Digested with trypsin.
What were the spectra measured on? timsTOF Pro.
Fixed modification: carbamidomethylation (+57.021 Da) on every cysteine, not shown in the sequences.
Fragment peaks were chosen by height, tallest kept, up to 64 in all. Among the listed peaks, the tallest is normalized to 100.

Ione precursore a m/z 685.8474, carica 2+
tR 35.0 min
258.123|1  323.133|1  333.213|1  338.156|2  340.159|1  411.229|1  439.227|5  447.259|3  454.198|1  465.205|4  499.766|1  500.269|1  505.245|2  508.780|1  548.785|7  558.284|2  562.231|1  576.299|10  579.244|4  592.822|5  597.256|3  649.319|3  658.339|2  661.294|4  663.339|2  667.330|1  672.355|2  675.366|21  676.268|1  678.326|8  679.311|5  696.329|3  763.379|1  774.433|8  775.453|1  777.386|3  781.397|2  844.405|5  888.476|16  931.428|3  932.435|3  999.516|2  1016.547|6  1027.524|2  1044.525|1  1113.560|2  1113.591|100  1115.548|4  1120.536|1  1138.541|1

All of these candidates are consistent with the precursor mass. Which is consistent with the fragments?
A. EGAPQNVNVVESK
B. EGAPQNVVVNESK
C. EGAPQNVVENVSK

Choose C, EGAPQNVVENVSK. Per candidate, the matched b and y ions number 9 for A, 10 for B and 12 for C.

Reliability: 0.99
Fragment ions: {"333.213": "y3", "340.159": "int PQN", "439.227": "int PQNV", "447.259": "y4", "465.205": "b5-H2O", "499.766": "y9-H2O^2", "500.269": "y9-NH3^2", "508.780": "y9^2", "548.785": "y10-NH3^2", "558.284": "y5-H2O", "576.299": "y5", "579.244": "b6-H2O", "592.822": "y11^2", "597.256": "b6", "658.339": "y6-NH3", "675.366": "y6", "678.326": "b7-H2O", "679.311": "b7-NH3", "696.329": "b7", "774.433": "y7", "777.386": "b8-H2O", "888.476": "y8", "999.516": "y9-NH3", "1016.547": "y9", "1113.591": "y10", "1120.536": "b11-NH3"}